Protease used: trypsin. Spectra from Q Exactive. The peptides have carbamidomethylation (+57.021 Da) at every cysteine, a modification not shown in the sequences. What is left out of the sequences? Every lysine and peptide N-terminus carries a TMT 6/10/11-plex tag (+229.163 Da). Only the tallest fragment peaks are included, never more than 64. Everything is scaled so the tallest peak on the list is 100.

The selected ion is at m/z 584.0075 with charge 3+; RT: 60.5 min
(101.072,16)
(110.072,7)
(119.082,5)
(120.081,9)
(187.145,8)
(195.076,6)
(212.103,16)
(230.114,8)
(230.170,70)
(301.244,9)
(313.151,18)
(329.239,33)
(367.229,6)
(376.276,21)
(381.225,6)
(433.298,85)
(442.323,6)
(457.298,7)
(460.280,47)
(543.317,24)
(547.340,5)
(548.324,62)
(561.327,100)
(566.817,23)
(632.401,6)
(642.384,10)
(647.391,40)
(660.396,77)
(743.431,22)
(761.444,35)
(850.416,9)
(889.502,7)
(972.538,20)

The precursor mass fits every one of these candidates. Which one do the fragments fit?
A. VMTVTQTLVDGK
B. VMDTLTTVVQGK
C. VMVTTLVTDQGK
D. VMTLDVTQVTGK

A, sequence VMTVTQTLVDGK. Matches (b and y ions) = 10 for A, 4 for B, 6 for C and 5 for D.

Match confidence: very high, 99%
Fragment ions: 101.07: imm. Q, 212.10: internal TQ-H2O, 230.11: internal TQ, 230.17: tag ion, 301.24: a1, 329.24: b1, 376.28: y1, 433.30: y2, 460.28: b2, 543.32: b3-H2O, 548.32: y3, 561.33: b3, 632.40: a4, 642.38: b4-H2O, 647.39: y4, 660.40: b4, 743.43: b5-H2O, 761.44: b5, 889.50: b6, 972.54: b7-H2O